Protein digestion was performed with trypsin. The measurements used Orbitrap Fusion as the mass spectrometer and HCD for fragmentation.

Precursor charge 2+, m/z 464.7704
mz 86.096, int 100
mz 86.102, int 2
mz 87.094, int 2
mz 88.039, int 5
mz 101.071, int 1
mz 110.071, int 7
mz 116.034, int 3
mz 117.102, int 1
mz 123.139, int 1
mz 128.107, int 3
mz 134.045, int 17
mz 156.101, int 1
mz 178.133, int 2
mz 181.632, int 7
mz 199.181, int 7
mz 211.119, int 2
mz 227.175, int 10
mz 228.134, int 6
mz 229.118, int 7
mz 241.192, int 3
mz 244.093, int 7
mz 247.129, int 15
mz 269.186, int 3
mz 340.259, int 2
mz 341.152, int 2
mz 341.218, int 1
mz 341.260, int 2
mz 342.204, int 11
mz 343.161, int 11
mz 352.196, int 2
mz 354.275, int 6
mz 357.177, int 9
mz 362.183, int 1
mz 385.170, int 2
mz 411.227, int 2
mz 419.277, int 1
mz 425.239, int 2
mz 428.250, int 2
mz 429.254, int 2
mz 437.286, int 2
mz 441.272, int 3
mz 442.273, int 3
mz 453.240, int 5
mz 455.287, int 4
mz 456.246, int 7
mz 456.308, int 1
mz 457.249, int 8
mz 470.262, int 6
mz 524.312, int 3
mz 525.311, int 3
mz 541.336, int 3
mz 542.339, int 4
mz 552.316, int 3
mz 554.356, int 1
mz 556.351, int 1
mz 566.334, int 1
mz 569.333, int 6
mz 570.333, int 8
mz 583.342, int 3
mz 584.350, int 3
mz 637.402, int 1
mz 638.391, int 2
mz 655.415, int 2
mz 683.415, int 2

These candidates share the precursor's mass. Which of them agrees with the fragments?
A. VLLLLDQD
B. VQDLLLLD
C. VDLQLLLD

VQDLLLLD, labeled B. The matched b and y ions number 1 for A, 6 for B and 4 for C.

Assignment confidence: very high, 99%
Assignments:
- imm(L/I), 86.096
- imm(D), 88.039
- imm(Q), 101.071
- y1-H2O, 116.034
- y1, 134.045
- internal LL-CO, 199.181
- internal LL, 227.175
- b2, 228.134
- y2-H2O, 229.118
- internal QD, 244.093
- y2, 247.129
- internal LLL, 340.259
- y3-H2O, 342.204
- b3, 343.161
- internal QDL, 357.177
- a4, 428.250
- y4-H2O, 455.287
- b4, 456.246
- internal QDLL, 470.262
- a5, 541.336
- b5, 569.333